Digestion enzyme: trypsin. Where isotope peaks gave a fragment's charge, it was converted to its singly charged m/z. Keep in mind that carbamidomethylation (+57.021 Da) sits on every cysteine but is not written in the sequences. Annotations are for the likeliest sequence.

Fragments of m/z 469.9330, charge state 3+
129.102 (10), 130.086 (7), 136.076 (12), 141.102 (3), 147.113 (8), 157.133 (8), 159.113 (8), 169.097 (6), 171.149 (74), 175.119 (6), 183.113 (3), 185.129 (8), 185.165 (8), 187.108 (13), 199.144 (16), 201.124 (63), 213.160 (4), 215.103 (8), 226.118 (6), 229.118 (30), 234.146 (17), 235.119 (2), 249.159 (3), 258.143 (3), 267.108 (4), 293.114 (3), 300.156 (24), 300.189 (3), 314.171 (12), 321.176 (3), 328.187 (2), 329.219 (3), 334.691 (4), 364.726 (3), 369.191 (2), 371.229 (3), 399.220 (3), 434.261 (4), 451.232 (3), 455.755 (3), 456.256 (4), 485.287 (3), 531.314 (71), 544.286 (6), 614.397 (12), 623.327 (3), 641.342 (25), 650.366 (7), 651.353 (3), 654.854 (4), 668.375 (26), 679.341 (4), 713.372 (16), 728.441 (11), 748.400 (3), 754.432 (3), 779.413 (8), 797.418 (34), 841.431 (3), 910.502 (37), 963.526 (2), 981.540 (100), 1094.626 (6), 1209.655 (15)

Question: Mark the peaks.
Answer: 147.113 -> y1 | 234.146 -> y2 | 434.261 -> y4 | 531.314 -> y5 | 668.375 -> y6 | 334.691 -> y6^2+ | 797.418 -> y7 | 910.502 -> y8 | 455.755 -> y8^2+ | 981.540 -> y9 | 1094.626 -> y10 | 1209.655 -> y11 | 199.144 -> b2 | 314.171 -> b3 | 129.102 -> y1-H2O | 130.086 -> y1-NH3 | 329.219 -> y3-H2O | 650.366 -> y6-H2O | 651.353 -> y6-NH3 | 779.413 -> y7-H2O | 963.526 -> y9-H2O | 171.149 -> a2 | 157.133 -> internal IA-CO | 183.113 -> internal SI-H2O | 185.129 -> internal IA | 187.108 -> internal VD-CO | 201.124 -> internal SI | 215.103 -> internal VD | 229.118 -> internal DI | 235.119 -> internal HP | 267.108 -> internal EH | 300.156 -> internal DIA | 328.187 -> internal VDI | 451.232 -> internal ALEH

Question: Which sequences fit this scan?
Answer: VVDIALEHPSISK (99%)

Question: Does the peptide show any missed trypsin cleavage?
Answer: None present.

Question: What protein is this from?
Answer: Smad nuclear interacting protein 1 isoform X1 (LOC118276173, A0A9R0DEI8, Spodoptera frugiperda), residues 569 to 581 (not unique: other genes encoding it, 2).

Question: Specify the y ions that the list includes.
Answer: y1, y2, y4, y5, y6, y7, y8, y9, y10 and y11.